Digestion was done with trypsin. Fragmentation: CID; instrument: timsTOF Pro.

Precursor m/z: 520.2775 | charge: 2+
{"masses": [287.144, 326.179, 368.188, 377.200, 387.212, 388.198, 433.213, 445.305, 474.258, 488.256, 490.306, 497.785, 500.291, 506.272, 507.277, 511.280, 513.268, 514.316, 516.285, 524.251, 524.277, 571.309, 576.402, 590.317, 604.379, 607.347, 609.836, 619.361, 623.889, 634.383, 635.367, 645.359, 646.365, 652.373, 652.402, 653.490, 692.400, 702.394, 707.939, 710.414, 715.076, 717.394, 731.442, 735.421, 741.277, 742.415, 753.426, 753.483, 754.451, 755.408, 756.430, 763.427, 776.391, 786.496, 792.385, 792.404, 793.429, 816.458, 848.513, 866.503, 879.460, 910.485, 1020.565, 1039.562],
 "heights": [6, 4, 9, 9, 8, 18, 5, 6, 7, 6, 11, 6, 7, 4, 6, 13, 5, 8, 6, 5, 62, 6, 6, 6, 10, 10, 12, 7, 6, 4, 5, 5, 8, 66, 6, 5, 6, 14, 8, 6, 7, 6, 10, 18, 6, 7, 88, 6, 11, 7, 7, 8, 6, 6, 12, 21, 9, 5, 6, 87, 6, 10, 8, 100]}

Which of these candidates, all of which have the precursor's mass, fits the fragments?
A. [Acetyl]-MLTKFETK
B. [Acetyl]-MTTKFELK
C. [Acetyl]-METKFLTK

Option A. Series b and y, matched ions: 8 for A, 1 for B and 2 for C.

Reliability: confident, 99%
Fragment annotation:
287.144,b2
377.200,y3
388.198,b3
490.306,int. LTKF
506.272,y4-H2O
511.280,parent-H2O++
516.285,b4
524.277,y4
645.359,b5-H2O
652.373,y5
735.421,y6-H2O
753.426,y6
792.404,b6
866.503,y7
1039.562,parent